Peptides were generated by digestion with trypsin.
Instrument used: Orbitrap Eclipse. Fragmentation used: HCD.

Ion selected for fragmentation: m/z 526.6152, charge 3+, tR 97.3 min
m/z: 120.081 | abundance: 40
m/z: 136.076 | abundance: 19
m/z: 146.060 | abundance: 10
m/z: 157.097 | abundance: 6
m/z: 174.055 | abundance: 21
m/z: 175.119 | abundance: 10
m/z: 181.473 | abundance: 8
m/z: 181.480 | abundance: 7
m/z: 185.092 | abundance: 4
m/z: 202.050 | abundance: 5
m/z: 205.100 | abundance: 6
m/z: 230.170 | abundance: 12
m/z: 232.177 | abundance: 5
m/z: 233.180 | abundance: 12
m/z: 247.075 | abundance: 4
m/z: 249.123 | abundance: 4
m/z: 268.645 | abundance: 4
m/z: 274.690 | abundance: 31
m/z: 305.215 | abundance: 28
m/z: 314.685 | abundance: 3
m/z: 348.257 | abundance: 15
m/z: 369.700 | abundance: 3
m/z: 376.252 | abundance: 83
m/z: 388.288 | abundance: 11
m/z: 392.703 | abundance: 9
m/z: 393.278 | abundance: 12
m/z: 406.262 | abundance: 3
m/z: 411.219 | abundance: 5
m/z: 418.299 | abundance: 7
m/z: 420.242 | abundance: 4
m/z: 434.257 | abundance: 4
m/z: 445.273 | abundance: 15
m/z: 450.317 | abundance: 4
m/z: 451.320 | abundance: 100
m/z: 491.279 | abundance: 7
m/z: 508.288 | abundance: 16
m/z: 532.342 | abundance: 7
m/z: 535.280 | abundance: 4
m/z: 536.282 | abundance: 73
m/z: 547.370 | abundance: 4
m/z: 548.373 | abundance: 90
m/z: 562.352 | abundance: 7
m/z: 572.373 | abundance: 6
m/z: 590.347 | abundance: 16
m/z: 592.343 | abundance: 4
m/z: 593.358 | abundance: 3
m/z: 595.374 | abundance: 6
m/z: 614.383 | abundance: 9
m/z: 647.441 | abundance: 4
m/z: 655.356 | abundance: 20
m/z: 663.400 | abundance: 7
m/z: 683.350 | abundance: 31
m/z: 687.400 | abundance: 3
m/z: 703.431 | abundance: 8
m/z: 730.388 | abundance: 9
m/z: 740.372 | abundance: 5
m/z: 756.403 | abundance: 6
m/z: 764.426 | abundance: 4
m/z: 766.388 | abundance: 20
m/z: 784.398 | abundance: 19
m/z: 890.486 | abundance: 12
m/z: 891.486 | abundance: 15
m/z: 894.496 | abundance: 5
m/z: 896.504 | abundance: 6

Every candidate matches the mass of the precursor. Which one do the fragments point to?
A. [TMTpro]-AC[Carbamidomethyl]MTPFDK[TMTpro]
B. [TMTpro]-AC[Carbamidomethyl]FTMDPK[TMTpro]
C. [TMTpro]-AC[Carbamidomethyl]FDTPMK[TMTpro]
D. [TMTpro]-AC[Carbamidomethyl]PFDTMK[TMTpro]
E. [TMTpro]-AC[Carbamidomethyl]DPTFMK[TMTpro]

Candidate B.

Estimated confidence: very strong, 99%
Fragment assignments:
immonium F 120.081
internal MD 247.075
internal FT 249.123
y2^2 274.690
whole tag 305.215
a1 348.257
b1 376.252
y1 451.320
a2 508.288
b2 536.282
y2 548.373
a3 655.356
y3 663.400
b3 683.350
a4 756.403
b4-H2O 766.388
b4 784.398